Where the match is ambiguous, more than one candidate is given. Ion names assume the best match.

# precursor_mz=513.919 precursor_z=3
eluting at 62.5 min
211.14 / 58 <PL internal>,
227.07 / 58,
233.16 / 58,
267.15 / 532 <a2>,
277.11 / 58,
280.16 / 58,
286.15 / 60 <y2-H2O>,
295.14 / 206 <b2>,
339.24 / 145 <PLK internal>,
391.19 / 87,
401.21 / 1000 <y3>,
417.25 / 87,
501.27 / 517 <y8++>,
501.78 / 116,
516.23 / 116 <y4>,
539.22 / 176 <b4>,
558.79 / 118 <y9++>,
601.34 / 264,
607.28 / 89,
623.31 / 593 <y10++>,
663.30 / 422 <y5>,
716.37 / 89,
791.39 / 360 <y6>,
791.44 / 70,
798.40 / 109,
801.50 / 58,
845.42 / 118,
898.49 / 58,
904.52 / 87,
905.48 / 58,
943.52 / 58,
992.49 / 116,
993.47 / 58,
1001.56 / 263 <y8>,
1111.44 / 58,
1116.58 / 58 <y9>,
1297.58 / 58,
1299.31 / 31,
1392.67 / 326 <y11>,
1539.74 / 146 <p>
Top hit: FFEDPLKFDPER
Certainty: high, 99%
Molecular formula: C73H102N16O21 | Theoretical neutral mass: 1538.7405 Da | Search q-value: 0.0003 | Order not fixed by the main ion series: P5-L6, P10-R12

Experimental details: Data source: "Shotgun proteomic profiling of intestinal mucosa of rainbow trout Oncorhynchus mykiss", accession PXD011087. Sample from Oncorhynchus mykiss. Rainbow trout were bath-exposed to Yersinia ruckeri biotype 1 (CSF007-82) or biotype 2 (A7959-11), or mock-exposed to sterile broth, and the posterior intestinal mucosa was sampled to profile proteome changes. Pools of three fish form three biological replicates per group; these runs are the information-dependent acquisition runs at 3 days post exposure. Protease: trypsin. Analysis was carried out on TripleTOF 5600.